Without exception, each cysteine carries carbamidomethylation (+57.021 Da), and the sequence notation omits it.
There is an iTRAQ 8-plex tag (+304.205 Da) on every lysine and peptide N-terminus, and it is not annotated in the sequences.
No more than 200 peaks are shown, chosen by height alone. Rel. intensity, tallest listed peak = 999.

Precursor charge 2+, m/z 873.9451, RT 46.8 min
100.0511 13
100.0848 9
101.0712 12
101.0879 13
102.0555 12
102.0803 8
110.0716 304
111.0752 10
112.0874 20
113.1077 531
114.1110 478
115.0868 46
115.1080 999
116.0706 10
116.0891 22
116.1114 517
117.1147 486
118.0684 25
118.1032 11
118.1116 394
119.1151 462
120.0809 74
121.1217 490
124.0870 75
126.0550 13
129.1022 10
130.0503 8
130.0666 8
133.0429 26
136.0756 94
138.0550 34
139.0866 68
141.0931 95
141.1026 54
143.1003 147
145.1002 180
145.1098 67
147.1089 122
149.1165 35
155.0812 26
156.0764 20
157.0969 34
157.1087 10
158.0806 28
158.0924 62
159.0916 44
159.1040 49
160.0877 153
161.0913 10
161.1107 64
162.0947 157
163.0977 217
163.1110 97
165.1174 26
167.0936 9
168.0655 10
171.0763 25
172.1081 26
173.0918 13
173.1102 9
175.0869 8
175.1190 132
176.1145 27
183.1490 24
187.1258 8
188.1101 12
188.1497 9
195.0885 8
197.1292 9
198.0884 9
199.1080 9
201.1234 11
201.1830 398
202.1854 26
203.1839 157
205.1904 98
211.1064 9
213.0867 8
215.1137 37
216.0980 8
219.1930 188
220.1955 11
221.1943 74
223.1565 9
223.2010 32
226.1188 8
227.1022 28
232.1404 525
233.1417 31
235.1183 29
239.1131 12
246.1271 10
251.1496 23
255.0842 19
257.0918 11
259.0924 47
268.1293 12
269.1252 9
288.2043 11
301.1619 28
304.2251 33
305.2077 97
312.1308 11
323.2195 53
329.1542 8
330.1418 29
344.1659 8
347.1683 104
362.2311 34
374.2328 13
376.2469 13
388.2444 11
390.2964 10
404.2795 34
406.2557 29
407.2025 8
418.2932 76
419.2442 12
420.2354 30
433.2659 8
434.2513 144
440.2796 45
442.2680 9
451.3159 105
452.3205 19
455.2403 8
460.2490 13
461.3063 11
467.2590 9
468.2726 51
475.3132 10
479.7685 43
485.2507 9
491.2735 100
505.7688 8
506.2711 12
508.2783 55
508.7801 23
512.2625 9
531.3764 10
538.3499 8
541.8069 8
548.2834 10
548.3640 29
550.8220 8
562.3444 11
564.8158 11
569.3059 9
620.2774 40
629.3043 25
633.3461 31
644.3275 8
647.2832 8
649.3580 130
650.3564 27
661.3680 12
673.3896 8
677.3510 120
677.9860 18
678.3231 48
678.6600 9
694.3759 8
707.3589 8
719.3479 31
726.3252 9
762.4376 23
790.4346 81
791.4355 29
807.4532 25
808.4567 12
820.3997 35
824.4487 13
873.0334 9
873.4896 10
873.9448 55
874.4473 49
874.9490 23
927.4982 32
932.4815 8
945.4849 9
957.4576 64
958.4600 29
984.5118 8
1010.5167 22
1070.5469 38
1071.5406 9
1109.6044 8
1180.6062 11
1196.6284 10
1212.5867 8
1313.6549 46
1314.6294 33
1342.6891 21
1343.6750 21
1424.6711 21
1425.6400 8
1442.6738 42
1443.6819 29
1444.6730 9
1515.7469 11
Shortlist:
- EGWIHTVCIN(deam)GR - very strong, 99%
Elemental formula: C69[13C]7H119N22[15N]O22S; Share of listed intensity explained: 57%; Cleavages seen: 11 of 11; Protein's organism: Homo sapiens; Measured neutral mass: 1745.876 Da; Order taken from the database: none
Assigned peaks:
reporter ion: 115.1080
reporter ion: 113.1077
y2: 232.1404
reporter ion: 116.1114
reporter ion: 121.1217
reporter ion: 117.1147
reporter ion: 114.1110
reporter ion: 119.1151
reporter ion: 118.1116
imm(H): 110.0716
b1: 434.2513
y1: 175.1190
a3: 649.3580
b3: 677.3510
y3: 347.1683
b2: 491.2735
b4: 790.4346
y8: 957.4576
y1-17: 158.0924
prec^2: 873.9448
prec^2 M+1: 874.4473
y11: 1313.6549
imm(W): 159.0916
y5: 620.2774
y9: 1070.5469
y2-17: 215.1137
y7: 820.3997
b5: 927.4982
y6: 719.3479
y2 M+1: 233.1417
y3-17: 330.1418
a1: 406.2557
b4 M+1: 791.4355
y8 M+1: 958.4600
a3 M+1: 650.3564
imm(C(cam)): 133.0429
prec^2 M+2: 874.9490
b6-18: 1010.5167
imm(R-17): 112.0874
y4: 460.2490
imm(E): 102.0555
b10: 1515.7469
reporter ion: 118.1032
imm(H) M+1: 111.0752
y1-18: 157.1087
b6-18^2: 505.7688
y3-18: 329.1542
b8^2: 644.3275
b7-18: 1109.6044

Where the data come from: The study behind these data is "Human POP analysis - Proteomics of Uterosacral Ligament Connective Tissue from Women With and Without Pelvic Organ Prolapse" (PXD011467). Biological source: Homo sapiens. Digestion of the proteins employed trypsin. Data acquired on Q Exactive.